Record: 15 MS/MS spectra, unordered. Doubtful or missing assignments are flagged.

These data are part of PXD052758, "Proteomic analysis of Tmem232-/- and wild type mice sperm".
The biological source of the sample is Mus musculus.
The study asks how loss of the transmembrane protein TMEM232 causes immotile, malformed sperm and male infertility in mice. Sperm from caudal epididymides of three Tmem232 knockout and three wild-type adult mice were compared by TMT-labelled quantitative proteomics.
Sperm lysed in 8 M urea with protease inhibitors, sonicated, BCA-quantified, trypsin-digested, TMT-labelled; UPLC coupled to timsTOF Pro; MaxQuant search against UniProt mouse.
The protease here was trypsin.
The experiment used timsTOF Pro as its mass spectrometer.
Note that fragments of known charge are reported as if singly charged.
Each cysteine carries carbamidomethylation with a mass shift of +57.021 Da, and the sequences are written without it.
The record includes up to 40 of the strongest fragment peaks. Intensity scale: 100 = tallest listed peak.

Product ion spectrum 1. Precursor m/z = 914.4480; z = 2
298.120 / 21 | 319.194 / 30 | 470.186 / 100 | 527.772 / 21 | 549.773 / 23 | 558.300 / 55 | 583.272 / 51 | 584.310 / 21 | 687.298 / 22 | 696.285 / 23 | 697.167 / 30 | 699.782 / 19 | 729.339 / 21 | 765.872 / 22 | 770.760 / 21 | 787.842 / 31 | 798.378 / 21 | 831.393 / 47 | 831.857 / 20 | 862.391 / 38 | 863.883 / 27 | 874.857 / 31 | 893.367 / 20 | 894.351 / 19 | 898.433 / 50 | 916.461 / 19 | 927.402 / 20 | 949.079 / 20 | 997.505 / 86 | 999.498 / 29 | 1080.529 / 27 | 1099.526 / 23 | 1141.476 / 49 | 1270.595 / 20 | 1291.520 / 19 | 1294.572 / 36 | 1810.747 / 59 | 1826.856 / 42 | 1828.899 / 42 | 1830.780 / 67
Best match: not identified

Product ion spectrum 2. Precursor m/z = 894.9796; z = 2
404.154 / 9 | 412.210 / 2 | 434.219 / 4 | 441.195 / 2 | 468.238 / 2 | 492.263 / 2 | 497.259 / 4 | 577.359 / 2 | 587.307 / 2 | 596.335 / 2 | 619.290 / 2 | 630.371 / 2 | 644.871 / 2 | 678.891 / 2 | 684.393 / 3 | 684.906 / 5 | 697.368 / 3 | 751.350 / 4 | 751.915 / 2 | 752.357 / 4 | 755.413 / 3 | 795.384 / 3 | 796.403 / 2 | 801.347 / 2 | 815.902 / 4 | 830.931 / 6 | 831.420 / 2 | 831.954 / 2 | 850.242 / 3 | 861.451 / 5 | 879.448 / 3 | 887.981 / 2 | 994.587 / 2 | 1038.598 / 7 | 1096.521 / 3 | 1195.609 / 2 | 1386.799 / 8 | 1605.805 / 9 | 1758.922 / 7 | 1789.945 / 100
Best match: KCDPHIGLLHR(me2)GTEK
How sure: toss-up, 40%
Could also be: something unlisted (toss-up, 60%)
Peak labels: 404.154 [b3], 434.219 [y4], 644.871 [y11++], 684.393 [y12-H2O++], 751.350 [b6], 755.413 [y6], 830.931 [y14++], 1038.598 [y9]

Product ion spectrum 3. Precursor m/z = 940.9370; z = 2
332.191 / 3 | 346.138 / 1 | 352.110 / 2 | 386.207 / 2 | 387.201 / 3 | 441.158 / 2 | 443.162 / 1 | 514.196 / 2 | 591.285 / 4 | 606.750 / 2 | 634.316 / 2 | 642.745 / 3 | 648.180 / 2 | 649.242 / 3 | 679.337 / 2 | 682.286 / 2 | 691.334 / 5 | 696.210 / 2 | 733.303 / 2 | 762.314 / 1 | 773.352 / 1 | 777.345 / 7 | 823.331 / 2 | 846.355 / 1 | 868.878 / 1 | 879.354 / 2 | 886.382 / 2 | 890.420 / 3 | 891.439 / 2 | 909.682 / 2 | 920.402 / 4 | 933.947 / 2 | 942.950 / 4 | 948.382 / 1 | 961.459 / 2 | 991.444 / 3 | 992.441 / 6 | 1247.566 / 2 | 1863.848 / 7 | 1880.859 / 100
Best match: KQEEFDIANN(deam)GSSQANK
How sure: very likely, 85%
Could also be: KQEEFDIAN(deam)NGSSQANK (long shot, 5%)
Localization is not certain.
Peak labels (first sequence): 332.191 [y3], 386.207 [b3], 634.316 [y6], 691.334 [y7], 777.345 [b6], 890.420 [b7], 920.402 [y9], 961.459 [b8], 991.444 [y10], 1247.566 [b11], 1880.859 [parent]

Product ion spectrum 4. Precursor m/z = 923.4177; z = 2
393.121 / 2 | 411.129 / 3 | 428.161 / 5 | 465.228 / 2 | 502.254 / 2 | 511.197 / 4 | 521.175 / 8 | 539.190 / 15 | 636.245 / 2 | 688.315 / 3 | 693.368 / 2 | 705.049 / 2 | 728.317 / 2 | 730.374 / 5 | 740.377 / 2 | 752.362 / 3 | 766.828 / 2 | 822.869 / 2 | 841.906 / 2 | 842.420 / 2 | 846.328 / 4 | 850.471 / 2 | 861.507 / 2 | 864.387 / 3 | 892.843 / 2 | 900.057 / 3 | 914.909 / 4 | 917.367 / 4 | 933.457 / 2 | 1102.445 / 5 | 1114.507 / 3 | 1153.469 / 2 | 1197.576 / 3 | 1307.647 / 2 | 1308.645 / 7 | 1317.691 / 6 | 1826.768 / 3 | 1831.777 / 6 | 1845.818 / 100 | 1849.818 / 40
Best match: CSYQPTMEGVHTVHVT
How sure: likely, 80%
Could also be: something unlisted (long shot, 20%)
Peak labels: 393.121 [b3-H2O], 411.129 [b3], 511.197 [a4], 521.175 [b4-H2O], 539.190 [b4], 636.245 [b5], 693.368 [y6], 914.909 [parent-NH3++], 1153.469 [b10], 1307.647 [y12], 1845.818 [parent]

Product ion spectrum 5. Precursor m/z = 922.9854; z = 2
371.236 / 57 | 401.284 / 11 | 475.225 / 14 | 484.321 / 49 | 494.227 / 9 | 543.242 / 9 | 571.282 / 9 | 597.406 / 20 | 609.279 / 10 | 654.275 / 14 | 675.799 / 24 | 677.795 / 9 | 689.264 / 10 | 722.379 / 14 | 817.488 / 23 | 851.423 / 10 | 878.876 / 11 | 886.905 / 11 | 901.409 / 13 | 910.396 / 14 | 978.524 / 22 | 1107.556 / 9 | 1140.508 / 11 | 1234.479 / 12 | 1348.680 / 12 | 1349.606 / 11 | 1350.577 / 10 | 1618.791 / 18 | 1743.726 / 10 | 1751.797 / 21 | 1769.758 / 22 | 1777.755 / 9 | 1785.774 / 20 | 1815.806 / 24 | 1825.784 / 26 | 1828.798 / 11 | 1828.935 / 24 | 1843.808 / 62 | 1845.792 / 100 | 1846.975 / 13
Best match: IIGVNNQECGYILPVR
How sure: very likely, 90%
Peak labels: 371.236 [y3], 484.321 [y4], 597.406 [y5], 722.379 [b7-NH3], 817.488 [y7], 851.423 [b8-NH3], 1618.791 [y14]

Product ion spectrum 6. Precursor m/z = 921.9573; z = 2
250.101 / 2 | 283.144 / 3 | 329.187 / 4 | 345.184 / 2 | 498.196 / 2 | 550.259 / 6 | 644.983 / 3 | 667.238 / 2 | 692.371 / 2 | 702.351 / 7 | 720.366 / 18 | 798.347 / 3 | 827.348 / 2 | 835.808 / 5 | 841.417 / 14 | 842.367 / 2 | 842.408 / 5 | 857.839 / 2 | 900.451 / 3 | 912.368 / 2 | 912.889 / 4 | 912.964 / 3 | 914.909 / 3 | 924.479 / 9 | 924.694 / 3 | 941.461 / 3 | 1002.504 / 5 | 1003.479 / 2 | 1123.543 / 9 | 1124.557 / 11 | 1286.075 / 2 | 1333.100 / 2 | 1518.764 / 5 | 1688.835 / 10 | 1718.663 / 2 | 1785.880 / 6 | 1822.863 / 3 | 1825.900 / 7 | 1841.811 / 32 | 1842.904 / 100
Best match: GPP(ox)GPQGLPGQPGTAGEPGR
How sure: toss-up, 40%
Could also be: something unlisted (toss-up, 60%)
Peak labels: 329.187 [y3], 550.259 [b6], 692.371 [a8], 702.351 [b8-H2O], 720.366 [b8], 841.417 [y9], 912.964 [parent-H2O++], 1002.504 [b11], 1123.543 [y12], 1518.764 [y16], 1688.835 [y18], 1785.880 [y19], 1842.904 [parent]

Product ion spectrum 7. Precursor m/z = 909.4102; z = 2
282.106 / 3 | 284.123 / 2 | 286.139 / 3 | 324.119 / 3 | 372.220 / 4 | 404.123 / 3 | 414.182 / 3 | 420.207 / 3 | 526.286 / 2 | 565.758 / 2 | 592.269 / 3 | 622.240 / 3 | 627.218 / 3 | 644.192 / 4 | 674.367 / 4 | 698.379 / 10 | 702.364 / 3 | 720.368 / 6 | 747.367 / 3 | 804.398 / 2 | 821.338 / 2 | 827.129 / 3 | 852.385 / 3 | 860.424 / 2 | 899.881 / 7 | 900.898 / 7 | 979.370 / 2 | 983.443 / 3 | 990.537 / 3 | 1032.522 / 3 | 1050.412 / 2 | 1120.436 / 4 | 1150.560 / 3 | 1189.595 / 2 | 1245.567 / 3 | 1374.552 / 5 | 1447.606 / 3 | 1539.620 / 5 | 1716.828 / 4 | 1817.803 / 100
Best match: NPEPWEMVDPTQPQK with a sodium ion in place of a proton (+21.982 Da); the site is not settled
How sure: toss-up, 40%
Could also be: something unlisted (toss-up, 60%)
Peak labels: 324.119 [b3-NH3], 372.220 [y3], 698.379 [y6], 852.385 [y14++], 900.898 [parent-NH3++], 1120.436 [b9], 1817.803 [parent]

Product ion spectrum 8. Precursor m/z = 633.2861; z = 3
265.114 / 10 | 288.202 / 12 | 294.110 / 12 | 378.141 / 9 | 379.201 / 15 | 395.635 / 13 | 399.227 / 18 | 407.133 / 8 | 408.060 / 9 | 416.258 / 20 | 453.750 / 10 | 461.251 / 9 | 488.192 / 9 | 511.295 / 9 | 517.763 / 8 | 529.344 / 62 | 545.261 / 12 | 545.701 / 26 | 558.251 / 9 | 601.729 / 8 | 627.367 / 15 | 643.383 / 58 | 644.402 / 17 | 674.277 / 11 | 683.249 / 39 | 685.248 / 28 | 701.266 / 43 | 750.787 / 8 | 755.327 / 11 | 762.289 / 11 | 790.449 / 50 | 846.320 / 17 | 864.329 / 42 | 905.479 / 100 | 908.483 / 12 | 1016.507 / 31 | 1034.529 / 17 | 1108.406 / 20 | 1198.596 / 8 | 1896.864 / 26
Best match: SSHCGATYEDFNIQLR
How sure: near certain, 99%
Peak labels: 288.202 [y2], 399.227 [y3-NH3], 416.258 [y3], 488.192 [b9-H2O++], 517.763 [y8++], 529.344 [y4], 545.701 [b10-H2O++], 643.383 [y5], 683.249 [b7-H2O], 685.248 [b12++], 701.266 [b7], 790.449 [y6], 846.320 [b8-H2O], 864.329 [b8], 905.479 [y7], 1016.507 [y8-H2O], 1034.529 [y8], 1108.406 [b10]

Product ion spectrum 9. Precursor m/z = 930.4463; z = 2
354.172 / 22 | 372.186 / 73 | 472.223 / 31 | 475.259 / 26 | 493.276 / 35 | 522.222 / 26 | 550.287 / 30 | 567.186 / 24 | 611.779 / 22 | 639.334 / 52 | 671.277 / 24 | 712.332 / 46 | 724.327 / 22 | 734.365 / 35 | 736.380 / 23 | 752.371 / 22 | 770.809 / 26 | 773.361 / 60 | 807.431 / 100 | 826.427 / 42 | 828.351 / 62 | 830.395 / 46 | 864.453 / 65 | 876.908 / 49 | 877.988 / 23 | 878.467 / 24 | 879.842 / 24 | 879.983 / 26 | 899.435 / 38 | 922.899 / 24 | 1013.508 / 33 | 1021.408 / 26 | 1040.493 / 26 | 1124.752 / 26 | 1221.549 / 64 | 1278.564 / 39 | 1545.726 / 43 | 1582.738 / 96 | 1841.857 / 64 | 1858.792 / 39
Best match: LYDPNSGTVSLDGHDIR isolated at M+1
How sure: toss-up, 60%
Could also be: ENRESSSLRTSSSYTR (long shot, 15%); something unlisted (long shot, 25%)
The evidence is split between these peptides.
Peak labels (first sequence): 712.332 [y6], 734.365 [y14++], 1582.738 [y15]

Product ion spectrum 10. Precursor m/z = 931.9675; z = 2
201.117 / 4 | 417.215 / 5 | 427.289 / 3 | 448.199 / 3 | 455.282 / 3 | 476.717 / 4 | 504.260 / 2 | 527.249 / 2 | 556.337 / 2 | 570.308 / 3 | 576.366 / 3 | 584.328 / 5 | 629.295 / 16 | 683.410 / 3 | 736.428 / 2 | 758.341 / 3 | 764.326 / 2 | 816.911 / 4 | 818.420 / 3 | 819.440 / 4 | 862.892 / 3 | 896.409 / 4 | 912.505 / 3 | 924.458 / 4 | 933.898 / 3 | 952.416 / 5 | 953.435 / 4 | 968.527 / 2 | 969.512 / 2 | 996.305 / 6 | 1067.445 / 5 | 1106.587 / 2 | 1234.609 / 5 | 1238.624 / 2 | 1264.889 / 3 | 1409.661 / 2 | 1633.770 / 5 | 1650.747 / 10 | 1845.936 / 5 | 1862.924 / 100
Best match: LVELEVLDGHEPDGGQR
How sure: near certain, 99%
Peak labels: 417.215 [y4], 427.289 [a4], 448.199 [y8++], 455.282 [b4], 476.717 [y9++], 584.328 [b5], 629.295 [y6], 683.410 [b6], 758.341 [y7], 952.416 [y9], 968.527 [b9], 1067.445 [y10], 1234.609 [b11], 1633.770 [y15-NH3], 1650.747 [y15]

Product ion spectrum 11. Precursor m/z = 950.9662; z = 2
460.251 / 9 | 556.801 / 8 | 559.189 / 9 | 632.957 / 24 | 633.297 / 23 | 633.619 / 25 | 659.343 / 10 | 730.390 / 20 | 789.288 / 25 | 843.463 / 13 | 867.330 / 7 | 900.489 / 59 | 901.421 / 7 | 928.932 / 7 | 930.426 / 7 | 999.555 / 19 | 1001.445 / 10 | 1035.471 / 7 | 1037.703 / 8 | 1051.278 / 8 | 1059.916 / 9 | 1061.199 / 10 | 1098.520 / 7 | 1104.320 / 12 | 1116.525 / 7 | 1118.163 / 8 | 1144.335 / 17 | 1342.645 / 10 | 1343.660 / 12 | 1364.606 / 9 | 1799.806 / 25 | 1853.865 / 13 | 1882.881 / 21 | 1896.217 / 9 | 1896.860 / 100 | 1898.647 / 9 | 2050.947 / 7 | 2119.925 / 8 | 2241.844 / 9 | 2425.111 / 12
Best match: NEEDATELVGLAQAVN(deam)AR
How sure: likely, 80%
Could also be: something unlisted (long shot, 20%)
Peak labels: 460.251 [y4], 559.189 [b5], 659.343 [y6], 730.390 [y7], 789.288 [b7], 843.463 [y8], 900.489 [y9], 999.555 [y10], 1001.445 [b9]

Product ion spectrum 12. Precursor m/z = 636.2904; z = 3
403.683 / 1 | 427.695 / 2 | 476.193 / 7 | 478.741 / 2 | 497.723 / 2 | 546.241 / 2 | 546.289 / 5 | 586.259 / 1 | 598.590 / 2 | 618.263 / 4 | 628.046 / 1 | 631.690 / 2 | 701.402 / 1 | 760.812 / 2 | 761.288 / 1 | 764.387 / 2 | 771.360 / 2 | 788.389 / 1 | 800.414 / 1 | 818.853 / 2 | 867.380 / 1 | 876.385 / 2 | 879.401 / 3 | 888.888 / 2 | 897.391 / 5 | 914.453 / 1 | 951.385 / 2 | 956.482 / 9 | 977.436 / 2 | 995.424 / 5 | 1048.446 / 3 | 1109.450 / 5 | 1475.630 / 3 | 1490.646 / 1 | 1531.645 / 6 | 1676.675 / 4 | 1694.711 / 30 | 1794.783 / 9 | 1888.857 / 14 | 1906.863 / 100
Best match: IVYGHLDDPANQEIER, carrying a calcium ion in place of two protons (+37.947 Da) at an undetermined site
How sure: very likely, 90%
Peak labels: 476.193 [b8++], 478.741 [y8++], 546.289 [y4], 771.360 [y6-NH3], 788.389 [y6], 888.888 [y15-NH3++], 897.391 [y15++], 951.385 [b8], 956.482 [y8], 1048.446 [b9], 1109.450 [y9], 1490.646 [b13], 1531.645 [y13], 1676.675 [y14-H2O], 1694.711 [y14], 1906.863 [parent]

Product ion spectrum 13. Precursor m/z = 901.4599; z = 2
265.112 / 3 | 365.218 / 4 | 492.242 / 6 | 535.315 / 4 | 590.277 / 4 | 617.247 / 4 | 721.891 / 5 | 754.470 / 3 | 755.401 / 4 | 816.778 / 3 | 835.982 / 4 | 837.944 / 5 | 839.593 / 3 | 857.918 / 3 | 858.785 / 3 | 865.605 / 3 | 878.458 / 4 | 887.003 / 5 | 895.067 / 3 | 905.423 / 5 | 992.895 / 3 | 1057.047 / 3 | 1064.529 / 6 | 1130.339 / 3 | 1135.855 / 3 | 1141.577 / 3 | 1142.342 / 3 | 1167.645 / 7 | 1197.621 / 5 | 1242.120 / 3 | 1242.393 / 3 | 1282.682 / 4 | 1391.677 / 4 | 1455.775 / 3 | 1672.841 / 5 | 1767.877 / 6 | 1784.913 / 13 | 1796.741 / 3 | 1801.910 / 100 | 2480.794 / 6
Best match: EYGGLDVLVNNAGIAFK, carrying a sodium ion in place of a proton (+21.982 Da) at an undetermined site
How sure: toss-up, 40%
Could also be: EEESIKEGSEKPRGAR (long shot, 15%); something unlisted (toss-up, 45%)
The evidence is split between these peptides.
Peak labels (first sequence): 265.112 [a2], 365.218 [y3], 535.315 [y5], 755.401 [y15++], 1282.682 [y12], 1672.841 [y16], 1801.910 [parent]

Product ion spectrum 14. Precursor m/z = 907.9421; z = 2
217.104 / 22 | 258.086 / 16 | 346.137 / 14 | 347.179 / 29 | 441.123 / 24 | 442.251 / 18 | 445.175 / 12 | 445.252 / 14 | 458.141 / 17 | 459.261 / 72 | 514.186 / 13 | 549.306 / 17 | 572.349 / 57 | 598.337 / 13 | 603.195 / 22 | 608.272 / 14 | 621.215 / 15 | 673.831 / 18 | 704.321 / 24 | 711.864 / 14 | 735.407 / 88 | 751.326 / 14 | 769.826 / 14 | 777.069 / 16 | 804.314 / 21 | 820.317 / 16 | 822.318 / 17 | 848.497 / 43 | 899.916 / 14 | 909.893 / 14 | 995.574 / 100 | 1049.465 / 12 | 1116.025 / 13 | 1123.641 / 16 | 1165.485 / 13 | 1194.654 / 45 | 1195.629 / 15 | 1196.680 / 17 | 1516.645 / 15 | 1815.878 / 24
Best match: W(diox)GTDEAQFIYILGNR
How sure: very likely, 85%
Could also be: something unlisted (long shot, 15%)
Peak labels: 258.086 [b2-H2O], 459.261 [y4], 572.349 [y5], 603.195 [b5-H2O], 621.215 [b5], 735.407 [y6], 820.317 [b7], 848.497 [y7], 995.574 [y8], 1123.641 [y9], 1194.654 [y10]

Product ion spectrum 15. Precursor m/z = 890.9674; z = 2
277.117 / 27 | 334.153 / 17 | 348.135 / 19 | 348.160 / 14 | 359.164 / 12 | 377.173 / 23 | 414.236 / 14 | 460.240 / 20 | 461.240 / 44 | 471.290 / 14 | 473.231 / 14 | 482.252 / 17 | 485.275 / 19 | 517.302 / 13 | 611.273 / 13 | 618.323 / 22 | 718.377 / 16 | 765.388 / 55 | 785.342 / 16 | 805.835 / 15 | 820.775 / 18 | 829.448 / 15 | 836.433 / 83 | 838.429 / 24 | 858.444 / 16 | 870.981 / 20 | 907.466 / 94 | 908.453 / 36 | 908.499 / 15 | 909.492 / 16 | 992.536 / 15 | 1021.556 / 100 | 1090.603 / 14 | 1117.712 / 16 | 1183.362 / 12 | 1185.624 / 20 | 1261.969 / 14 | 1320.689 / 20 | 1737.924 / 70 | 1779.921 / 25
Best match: FEALEK(carb)IAAFLQSDR
How sure: very likely, 85%
Could also be: something unlisted (long shot, 15%)
Peak labels: 277.117 [b2], 348.160 [b3], 359.164 [y3-H2O], 377.173 [y3], 414.236 [int LEK(carb)], 461.240 [b4], 485.275 [int ALEK(carb)], 618.323 [y5], 765.388 [y6], 836.433 [y7], 907.466 [y8], 1320.689 [y11]